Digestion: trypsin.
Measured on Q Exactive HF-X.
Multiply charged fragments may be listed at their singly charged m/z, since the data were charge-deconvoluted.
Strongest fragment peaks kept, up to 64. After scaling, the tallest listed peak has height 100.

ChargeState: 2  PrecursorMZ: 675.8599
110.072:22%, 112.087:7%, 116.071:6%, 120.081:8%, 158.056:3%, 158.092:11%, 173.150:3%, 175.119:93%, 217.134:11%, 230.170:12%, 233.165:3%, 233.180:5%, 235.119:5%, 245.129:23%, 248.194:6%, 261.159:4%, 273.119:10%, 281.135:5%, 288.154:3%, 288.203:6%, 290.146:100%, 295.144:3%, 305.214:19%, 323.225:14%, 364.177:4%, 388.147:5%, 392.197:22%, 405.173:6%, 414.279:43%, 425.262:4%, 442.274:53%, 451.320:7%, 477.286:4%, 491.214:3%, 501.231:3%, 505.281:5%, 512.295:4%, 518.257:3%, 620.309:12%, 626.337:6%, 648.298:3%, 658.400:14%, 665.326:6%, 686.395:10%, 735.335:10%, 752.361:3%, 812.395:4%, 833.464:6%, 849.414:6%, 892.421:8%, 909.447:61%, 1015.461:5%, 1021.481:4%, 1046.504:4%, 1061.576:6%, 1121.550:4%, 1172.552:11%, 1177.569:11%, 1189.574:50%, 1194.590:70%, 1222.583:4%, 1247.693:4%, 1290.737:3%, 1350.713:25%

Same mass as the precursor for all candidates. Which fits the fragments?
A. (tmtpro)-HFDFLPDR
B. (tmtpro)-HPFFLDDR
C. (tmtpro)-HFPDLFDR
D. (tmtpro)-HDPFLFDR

B, (tmtpro)-HPFFLDDR.

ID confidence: confident, 99%
Peak annotations: 290.146 is y2; 175.119 is y1; 909.447 is y7; 442.274 is b1; 414.279 is a1; 1350.713 is p; 245.129 is int(PF); 392.197 is int(PFF); 110.072 is imm(H); 305.214 is cleaved tag; 658.400 is a3; 620.309 is int(PFFLD); 217.134 is int(PF-CO); 158.092 is y1-NH3; 273.119 is y2-NH3; 686.395 is b3; 735.335 is int(PFFLDD); 892.421 is y7-NH3; 120.081 is imm(F); 112.087 is imm(R-NH3); 1061.576 is b6; 833.464 is b4; 665.326 is y5; 405.173 is y3; 505.281 is int(PFFL); 388.147 is y3-NH3; 812.395 is y6; 261.159 is int(FL); 295.144 is int(FF); 491.214 is int(FLDD); 648.298 is y5-NH3; 518.257 is y4; 501.231 is y4-NH3; 233.165 is int(FL-CO)